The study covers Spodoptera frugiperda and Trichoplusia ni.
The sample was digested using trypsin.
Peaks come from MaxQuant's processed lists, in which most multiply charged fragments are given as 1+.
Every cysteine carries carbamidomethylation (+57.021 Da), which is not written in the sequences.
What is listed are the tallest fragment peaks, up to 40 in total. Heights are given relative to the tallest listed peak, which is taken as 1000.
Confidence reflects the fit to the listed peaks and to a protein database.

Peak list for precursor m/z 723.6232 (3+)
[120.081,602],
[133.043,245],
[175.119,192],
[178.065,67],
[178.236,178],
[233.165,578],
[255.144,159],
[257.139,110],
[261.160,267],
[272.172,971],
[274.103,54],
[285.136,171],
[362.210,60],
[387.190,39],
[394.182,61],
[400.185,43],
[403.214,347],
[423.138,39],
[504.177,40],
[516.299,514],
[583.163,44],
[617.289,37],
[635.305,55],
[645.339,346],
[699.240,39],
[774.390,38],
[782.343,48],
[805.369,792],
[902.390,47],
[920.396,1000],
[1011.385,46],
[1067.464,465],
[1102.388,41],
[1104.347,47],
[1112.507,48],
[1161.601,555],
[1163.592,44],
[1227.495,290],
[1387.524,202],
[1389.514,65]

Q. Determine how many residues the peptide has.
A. Residue count: 17.

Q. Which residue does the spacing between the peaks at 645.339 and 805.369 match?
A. With a residue mass of 160.031, cysteine (C) with carbamidomethylation matches the gap of 160.030.

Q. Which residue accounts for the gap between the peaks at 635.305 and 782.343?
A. Gap: 147.038 | Match: methionine (M) with oxidation | Residue mass: 147.035

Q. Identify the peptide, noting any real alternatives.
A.
  FLTGDTM[+15.9949]CCFDCELMPR (confident, 99%)

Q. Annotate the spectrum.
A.
920.396,y7
272.172,y2
805.369,y6
120.081,F immonium
233.165,a2
516.299,y4
1067.464,y8
403.214,y3
645.339,y5
1227.495,y9
261.160,b2
133.043,C(cam) immonium
1387.524,y10
175.119,y1
255.144,y2-NH3
394.182,y6-H2O++
362.210,b3
635.305,b6
274.103,int(TGD)
782.343,b7
902.390,y7-H2O
583.163,int(CCFD)
387.190,int(LTGD)
617.289,b6-H2O

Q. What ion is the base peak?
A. That peak, m/z 920.396, is y7: the last 7 residues (DCELMPR), charge 1+.